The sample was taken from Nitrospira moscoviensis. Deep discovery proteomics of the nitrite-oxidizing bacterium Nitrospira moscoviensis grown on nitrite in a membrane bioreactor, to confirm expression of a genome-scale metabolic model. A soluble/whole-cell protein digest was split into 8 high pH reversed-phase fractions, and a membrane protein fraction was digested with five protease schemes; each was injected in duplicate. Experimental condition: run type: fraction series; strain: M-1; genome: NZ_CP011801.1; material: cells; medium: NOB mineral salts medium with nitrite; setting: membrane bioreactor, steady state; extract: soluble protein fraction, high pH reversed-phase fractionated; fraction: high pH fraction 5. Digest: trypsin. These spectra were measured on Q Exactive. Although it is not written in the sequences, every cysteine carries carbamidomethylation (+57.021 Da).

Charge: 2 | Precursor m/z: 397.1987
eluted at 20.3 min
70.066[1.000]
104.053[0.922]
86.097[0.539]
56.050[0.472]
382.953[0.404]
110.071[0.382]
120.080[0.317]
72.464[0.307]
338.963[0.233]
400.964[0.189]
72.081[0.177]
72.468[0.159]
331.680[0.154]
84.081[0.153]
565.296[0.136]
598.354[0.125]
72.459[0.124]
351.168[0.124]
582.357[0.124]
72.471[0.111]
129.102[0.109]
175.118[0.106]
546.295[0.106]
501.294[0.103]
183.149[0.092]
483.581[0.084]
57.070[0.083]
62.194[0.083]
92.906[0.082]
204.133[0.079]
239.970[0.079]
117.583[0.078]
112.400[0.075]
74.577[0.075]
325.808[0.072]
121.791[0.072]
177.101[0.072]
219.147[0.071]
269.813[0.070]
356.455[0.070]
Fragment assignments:
- imm. P, 70.066
- imm. K-NH3, 84.081
- imm. L/I, 86.097
- imm. M, 104.053
- y1-H2O, 129.102
- y2, 204.133
- y6++, 331.680
- y3, 351.168
- y5, 565.296
- y6-CH4SO, 598.354
Peptide call: MPTLM[+15.9949]GK
Estimated probability: 95%
Other contenders: none found
Modifications: oxidation on M5; Molecular formula: C33H60N8O10S2; Theoretical neutral mass: 792.3874 Da; Share of listed intensity explained: 43%; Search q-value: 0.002; Protein match: NmrA-like family domain-containing protein 1 (NMRAL, A0A0K2GHQ7); Residues: 130-136; Species: Nitrospira moscoviensis; Neutral mass: 792.383 Da; Residues the ladder does not order: T3-L4, G6-K7